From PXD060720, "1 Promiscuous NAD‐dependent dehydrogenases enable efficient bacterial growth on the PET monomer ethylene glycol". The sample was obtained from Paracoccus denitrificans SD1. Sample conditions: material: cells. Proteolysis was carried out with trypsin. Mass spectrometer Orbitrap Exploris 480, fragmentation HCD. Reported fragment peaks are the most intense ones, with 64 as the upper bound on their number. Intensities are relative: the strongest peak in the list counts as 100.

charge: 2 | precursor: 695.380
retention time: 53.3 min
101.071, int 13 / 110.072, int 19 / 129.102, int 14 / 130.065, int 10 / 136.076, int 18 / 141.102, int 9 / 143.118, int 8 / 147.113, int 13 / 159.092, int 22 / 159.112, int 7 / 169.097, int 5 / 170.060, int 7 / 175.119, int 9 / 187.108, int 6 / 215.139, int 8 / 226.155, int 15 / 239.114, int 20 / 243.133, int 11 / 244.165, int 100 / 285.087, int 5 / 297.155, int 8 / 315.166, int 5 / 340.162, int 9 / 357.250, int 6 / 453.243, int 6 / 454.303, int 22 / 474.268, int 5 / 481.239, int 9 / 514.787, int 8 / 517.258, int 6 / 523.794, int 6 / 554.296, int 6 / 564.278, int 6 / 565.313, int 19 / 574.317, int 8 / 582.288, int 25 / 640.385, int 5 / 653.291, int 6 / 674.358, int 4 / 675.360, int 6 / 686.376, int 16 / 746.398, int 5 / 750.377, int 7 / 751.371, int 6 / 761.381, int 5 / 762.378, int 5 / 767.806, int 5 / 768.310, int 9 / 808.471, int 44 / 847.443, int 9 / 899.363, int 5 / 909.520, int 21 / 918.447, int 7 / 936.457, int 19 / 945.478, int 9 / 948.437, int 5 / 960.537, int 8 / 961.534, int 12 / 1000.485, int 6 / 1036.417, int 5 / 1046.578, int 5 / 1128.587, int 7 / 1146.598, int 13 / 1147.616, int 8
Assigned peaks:
mz,ion
147.11,y1
244.17,y2
357.25,y3
454.30,y4
640.39,y5
808.47,y7
909.52,y8
1046.58,y9
523.79,y9++
1147.62,y10
574.32,y10++
243.13,b2
481.24,b4
582.29,b5
750.38,b7
936.46,b8
517.26,b9++
1146.60,b10
129.10,y1-H2O
226.16,y2-H2O
514.79,y9-H2O++
565.31,y10-H2O++
564.28,b5-H2O
918.45,b8-H2O
1128.59,b10-H2O
215.14,a2
453.24,a4
554.30,a5
686.38,prec-H2O++
141.10,internal PA-CO
169.10,internal PA
239.11,internal TH
340.16,internal THT
110.07,H immonium
159.09,W immonium
Best candidate: LETHTPAWPLPK - high
PTMs: none; Theoretical neutral mass: 1388.7452 Da; Bond coverage: 9 of 11; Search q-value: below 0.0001; Protein match: phosphoserine transaminase (Pden_0813, A1B081); Organism: Paracoccus denitrificans; Precursor neutral mass: 1388.745 Da